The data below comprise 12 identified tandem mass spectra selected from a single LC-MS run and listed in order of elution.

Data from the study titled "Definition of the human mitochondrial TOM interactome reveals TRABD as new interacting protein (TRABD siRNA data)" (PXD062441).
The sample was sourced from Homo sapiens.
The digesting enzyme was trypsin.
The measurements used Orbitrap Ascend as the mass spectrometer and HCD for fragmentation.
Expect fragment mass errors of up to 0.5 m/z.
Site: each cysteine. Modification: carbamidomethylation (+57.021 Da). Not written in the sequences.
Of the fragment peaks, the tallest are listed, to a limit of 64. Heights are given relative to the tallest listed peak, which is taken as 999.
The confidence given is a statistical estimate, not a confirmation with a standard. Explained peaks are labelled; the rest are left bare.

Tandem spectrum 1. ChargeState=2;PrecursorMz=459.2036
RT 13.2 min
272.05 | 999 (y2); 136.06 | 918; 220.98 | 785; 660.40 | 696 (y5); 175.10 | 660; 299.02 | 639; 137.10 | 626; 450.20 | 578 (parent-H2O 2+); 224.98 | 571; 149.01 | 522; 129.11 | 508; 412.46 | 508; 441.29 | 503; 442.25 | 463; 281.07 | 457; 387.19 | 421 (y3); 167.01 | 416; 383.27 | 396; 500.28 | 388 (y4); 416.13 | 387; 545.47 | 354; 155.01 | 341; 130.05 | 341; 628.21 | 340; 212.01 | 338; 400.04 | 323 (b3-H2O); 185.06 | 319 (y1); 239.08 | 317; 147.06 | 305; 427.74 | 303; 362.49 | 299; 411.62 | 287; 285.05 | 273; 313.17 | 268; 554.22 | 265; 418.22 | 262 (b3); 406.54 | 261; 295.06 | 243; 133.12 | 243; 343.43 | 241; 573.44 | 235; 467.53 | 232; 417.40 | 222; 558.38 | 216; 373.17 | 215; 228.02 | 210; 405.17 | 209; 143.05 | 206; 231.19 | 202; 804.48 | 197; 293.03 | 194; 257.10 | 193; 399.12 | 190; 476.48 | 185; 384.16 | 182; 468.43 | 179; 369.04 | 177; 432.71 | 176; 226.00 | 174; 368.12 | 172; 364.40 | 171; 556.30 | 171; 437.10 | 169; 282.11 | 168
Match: QECLDSR[Label:13C(6)15N(4)], 0.99
Theoretical neutral mass: 916.3948 Da
Backbone bonds with an ion: 5 of 6
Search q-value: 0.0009
Protein: Proteasome subunit alpha type-1 (PSMA1, P25786)

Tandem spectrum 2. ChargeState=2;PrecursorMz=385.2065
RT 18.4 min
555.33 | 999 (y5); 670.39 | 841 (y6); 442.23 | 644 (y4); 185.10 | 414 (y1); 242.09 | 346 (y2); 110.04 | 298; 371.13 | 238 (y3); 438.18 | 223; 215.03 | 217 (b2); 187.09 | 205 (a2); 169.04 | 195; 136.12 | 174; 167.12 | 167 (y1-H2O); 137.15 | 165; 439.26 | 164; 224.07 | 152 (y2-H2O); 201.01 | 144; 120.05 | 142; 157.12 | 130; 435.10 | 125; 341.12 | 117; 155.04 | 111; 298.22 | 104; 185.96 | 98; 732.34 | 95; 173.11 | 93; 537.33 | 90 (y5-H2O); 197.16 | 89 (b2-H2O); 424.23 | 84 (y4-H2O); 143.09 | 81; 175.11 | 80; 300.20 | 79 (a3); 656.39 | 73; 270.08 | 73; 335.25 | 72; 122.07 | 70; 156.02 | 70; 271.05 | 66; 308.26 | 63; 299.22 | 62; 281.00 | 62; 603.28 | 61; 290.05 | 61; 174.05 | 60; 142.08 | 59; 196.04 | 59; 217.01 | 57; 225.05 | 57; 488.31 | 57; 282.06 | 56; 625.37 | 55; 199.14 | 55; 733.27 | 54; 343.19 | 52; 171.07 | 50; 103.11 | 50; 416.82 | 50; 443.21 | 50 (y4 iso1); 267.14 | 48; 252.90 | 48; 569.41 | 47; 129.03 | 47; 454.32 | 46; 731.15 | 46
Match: VDIAEGR[Label:13C(6)15N(4)], 0.99
Theoretical neutral mass: 768.4005 Da
Backbone bonds with an ion: 6 of 6
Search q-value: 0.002
Protein: Eukaryotic translation initiation factor 4H (EIF4H, Q15056)

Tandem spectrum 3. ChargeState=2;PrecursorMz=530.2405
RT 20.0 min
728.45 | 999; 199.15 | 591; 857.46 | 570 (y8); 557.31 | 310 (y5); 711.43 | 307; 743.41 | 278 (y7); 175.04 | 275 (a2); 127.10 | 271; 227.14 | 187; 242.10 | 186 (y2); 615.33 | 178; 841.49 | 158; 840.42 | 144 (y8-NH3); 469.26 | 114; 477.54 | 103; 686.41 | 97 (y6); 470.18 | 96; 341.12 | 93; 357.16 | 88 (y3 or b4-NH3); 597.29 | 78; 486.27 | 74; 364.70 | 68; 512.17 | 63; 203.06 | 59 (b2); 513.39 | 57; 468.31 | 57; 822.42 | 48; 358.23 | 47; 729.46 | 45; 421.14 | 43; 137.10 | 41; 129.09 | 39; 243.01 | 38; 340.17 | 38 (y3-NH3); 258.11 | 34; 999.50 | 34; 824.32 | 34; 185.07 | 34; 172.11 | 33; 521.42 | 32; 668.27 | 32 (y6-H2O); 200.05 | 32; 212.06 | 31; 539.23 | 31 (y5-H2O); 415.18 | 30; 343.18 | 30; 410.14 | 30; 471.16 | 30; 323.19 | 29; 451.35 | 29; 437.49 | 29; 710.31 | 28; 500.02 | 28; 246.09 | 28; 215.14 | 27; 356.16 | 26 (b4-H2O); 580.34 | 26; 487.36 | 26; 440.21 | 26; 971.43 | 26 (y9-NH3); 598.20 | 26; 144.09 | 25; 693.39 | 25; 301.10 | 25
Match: AMNGESLDGR[Label:13C(6)15N(4)], 0.99
Theoretical neutral mass: 1058.4690 Da
Backbone bonds with an ion: 5 of 9
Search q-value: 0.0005
Protein: RNA-binding protein 3 (RBM3, P98179)

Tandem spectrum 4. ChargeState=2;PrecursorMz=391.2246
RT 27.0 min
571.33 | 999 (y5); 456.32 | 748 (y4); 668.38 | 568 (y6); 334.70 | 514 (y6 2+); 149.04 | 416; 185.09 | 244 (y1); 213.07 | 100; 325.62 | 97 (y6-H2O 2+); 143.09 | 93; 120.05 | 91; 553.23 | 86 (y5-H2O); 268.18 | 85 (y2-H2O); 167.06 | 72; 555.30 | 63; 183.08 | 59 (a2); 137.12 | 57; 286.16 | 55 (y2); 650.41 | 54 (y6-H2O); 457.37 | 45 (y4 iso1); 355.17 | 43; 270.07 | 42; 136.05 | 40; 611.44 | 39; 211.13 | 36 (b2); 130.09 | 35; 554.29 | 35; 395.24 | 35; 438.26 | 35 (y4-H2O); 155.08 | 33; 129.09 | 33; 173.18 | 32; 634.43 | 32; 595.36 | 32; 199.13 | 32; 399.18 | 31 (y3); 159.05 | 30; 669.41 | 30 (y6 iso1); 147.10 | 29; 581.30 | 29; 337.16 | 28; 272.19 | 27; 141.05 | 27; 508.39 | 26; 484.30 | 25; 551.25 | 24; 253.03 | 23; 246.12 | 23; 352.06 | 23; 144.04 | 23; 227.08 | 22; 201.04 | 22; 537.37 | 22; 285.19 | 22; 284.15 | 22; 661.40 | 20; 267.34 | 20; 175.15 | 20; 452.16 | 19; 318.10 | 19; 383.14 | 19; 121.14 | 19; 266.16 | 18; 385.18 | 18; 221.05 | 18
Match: LPDGLTR[Label:13C(6)15N(4)], 0.99
Theoretical neutral mass: 780.4369 Da
Backbone bonds with an ion: 6 of 6
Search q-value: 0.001

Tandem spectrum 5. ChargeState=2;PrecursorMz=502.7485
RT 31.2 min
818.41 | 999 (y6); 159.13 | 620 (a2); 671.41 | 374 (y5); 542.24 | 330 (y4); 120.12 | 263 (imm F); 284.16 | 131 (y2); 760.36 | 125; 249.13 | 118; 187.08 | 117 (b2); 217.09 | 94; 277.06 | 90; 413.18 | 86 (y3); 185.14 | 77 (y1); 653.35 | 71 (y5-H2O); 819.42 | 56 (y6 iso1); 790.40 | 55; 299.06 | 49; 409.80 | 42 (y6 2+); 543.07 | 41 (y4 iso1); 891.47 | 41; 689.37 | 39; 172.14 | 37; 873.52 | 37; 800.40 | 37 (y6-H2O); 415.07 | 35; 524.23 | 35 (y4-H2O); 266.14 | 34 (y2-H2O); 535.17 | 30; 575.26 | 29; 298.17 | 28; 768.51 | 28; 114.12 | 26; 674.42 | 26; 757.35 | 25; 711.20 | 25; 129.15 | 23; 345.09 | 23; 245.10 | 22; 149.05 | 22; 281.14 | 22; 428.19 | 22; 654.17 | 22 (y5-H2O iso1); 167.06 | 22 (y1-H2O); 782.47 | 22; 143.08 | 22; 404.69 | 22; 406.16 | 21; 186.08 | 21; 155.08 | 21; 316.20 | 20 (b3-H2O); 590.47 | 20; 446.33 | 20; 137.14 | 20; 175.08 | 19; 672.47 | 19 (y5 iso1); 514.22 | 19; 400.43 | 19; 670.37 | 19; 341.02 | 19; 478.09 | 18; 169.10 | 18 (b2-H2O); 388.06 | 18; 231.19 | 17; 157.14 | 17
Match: SVFEEEVR[Label:13C(6)15N(4)], 0.99
Theoretical neutral mass: 1003.4850 Da
Backbone bonds with an ion: 6 of 7
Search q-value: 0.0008
Protein: Lamin-B2 (LMNB2, Q03252)

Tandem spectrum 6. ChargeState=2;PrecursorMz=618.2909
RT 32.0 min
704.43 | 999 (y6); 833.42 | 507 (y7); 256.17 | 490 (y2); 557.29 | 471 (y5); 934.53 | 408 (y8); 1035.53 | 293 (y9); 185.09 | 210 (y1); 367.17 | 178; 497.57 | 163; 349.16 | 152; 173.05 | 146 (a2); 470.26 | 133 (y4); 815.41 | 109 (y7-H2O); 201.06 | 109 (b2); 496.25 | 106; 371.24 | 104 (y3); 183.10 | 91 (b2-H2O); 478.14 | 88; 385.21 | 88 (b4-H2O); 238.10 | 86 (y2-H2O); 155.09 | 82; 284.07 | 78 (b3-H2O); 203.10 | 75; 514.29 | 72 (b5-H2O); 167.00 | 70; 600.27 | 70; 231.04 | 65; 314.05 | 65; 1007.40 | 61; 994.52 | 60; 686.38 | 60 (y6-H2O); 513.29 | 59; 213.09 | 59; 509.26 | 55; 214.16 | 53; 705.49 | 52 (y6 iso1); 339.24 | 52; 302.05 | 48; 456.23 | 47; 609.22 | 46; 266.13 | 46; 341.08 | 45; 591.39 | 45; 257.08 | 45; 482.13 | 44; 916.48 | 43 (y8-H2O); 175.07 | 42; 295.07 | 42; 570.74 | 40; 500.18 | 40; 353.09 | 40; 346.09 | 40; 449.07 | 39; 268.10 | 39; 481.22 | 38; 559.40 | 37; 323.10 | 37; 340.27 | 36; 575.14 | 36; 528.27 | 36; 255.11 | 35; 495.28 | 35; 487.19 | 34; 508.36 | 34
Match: EATTEFSVDAR[Label:13C(6)15N(4)], 0.99
Theoretical neutral mass: 1234.5705 Da
Backbone bonds with an ion: 9 of 10
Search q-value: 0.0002
Protein: Filamin-A (FLNA, P21333)

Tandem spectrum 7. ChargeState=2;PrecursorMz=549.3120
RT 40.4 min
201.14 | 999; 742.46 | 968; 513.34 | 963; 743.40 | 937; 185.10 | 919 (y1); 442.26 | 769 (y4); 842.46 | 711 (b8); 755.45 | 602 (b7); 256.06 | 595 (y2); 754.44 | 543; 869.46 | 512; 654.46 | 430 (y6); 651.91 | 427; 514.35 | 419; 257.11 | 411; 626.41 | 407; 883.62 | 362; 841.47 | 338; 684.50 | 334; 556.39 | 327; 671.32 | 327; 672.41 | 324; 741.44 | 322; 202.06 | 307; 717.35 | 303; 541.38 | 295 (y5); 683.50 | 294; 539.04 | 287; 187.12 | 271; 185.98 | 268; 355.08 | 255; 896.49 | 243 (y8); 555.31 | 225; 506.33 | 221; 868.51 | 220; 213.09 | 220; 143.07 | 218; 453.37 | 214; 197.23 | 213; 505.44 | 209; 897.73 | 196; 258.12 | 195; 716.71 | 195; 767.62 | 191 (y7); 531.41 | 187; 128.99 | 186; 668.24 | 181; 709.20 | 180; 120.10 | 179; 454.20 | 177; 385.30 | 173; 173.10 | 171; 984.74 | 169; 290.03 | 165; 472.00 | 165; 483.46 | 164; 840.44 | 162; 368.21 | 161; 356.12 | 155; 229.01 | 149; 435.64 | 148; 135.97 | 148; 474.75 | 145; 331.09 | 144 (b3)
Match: NSELLVVSAR[Label:13C(6)15N(4)], 0.95
Theoretical neutral mass: 1096.6116 Da
Backbone bonds with an ion: 8 of 9
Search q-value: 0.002
Protein: Nucleolar protein 14 (NOP14, P78316)

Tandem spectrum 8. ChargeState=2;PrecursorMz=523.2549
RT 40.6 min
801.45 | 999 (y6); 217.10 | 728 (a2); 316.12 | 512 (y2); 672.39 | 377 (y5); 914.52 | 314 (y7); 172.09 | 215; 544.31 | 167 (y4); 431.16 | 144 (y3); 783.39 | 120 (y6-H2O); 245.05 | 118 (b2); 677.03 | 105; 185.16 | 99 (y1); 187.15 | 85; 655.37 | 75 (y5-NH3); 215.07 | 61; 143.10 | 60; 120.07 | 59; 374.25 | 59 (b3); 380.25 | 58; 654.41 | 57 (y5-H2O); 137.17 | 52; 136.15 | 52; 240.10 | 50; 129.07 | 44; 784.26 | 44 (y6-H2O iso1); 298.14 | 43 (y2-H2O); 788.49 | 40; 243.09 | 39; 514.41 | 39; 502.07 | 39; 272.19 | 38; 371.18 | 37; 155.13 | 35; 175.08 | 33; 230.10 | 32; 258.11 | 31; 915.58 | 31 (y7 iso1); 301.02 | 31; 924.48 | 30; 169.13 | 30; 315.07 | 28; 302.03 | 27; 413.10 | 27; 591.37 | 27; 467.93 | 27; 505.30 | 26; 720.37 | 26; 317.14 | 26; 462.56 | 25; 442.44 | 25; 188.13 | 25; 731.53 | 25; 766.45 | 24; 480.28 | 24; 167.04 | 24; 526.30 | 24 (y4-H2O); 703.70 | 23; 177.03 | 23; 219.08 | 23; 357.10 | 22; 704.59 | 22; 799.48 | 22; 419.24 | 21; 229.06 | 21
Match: MLEQLDMR[Label:13C(6)15N(4)], 0.99
Theoretical neutral mass: 1044.4972 Da
Backbone bonds with an ion: 7 of 7
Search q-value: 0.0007

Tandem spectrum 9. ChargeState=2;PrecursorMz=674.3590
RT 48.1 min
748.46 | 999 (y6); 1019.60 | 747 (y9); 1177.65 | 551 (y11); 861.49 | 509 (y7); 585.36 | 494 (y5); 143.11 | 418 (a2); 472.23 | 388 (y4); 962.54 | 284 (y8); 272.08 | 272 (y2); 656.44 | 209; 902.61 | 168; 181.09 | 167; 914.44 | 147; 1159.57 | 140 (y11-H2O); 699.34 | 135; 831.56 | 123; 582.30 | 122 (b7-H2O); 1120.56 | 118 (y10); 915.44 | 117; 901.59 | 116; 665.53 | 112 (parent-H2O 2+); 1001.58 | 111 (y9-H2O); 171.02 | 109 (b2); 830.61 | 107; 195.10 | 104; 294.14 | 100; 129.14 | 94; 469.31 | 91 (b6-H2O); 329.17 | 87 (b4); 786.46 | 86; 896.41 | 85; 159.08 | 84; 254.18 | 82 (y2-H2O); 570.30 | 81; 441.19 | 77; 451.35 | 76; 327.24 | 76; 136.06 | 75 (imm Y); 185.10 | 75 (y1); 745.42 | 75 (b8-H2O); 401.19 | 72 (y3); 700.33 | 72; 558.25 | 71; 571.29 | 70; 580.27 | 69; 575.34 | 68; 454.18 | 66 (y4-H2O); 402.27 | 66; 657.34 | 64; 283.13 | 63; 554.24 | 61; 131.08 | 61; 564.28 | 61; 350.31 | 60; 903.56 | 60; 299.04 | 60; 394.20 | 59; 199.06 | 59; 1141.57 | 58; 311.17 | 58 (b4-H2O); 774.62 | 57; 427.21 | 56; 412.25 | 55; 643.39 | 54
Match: GLGTGTLYIAESR[Label:13C(6)15N(4)], 0.99
Theoretical neutral mass: 1346.7069 Da
Backbone bonds with an ion: 11 of 12
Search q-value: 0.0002
Protein: Methylosome subunit pICln (CLNS1A, P54105)

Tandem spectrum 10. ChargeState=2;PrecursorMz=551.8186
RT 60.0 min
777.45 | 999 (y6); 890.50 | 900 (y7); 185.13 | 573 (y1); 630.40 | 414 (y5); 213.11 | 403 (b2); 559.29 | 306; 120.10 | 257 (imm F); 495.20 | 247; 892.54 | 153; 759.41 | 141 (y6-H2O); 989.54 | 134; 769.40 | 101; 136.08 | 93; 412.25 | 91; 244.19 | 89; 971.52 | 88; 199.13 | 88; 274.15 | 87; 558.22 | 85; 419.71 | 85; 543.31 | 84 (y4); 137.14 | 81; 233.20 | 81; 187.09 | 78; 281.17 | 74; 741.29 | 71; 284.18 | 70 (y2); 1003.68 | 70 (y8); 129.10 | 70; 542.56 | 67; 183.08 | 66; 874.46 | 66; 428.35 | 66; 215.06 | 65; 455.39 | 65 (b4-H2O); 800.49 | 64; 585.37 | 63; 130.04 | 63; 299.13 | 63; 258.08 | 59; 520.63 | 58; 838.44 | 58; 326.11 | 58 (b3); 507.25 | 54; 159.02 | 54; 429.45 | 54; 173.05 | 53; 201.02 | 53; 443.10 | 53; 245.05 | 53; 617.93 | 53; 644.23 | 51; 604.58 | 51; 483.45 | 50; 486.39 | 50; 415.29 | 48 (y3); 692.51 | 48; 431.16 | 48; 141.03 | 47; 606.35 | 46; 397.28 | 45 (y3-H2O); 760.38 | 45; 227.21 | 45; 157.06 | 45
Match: VLIFSQMVR[Label:13C(6)15N(4)], 0.99
Theoretical neutral mass: 1101.6244 Da
Backbone bonds with an ion: 8 of 8
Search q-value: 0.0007

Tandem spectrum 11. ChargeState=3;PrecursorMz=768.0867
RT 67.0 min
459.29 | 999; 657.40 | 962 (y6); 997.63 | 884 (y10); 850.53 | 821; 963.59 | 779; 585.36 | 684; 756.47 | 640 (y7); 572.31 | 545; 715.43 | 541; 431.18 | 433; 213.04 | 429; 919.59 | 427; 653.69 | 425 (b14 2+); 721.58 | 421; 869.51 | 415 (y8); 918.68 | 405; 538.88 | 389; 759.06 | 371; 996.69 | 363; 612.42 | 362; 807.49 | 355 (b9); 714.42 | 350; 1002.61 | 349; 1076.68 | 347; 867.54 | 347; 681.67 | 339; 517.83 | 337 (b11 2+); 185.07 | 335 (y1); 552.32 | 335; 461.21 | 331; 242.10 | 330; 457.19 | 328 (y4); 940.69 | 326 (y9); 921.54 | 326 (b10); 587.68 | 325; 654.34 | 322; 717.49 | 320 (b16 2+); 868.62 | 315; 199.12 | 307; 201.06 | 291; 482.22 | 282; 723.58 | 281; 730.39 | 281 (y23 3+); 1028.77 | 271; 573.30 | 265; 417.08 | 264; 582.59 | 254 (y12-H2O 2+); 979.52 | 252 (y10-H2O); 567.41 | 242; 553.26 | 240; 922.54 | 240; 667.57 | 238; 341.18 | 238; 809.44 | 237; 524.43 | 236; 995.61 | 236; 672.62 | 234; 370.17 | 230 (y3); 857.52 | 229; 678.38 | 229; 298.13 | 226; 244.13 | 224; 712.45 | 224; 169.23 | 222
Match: LHGSVGGAQNLSALGALVSLSNAR[Label:13C(6)15N(4)], 0.90
Theoretical neutral mass: 2301.2429 Da
Backbone bonds with an ion: 12 of 23
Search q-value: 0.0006
Protein: Proline-, glutamic acid- and leucine-rich protein 1 (PELP1, Q8IZL8)

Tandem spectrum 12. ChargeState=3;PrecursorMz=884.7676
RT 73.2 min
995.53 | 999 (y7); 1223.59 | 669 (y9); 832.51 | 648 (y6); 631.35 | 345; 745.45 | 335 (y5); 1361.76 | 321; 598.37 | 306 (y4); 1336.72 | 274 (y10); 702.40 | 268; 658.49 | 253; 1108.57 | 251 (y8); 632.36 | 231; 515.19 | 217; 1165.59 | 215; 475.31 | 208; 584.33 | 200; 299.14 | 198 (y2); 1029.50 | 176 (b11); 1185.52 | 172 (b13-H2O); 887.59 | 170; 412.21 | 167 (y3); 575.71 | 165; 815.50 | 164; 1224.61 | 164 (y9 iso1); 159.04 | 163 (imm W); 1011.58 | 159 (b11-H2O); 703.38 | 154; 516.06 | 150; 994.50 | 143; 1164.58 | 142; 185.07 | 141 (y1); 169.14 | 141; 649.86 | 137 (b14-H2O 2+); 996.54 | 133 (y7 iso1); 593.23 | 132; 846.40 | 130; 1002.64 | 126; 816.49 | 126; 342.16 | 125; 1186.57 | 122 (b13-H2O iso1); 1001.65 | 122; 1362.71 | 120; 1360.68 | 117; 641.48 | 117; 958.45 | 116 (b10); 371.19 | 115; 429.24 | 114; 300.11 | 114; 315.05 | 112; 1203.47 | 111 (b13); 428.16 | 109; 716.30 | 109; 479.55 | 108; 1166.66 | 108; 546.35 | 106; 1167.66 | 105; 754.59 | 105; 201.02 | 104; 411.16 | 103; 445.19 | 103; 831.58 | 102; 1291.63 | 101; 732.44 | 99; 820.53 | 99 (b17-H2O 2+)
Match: ATGATQQDANASSLLDIYSFWLNR[Label:13C(6)15N(4)], 0.98
Theoretical neutral mass: 2651.2855 Da
Backbone bonds with an ion: 13 of 23
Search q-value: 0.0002
Protein: Isoform 3 of Nucleolar and coiled-body phosphoprotein 1 (NOLC1, Q14978-3)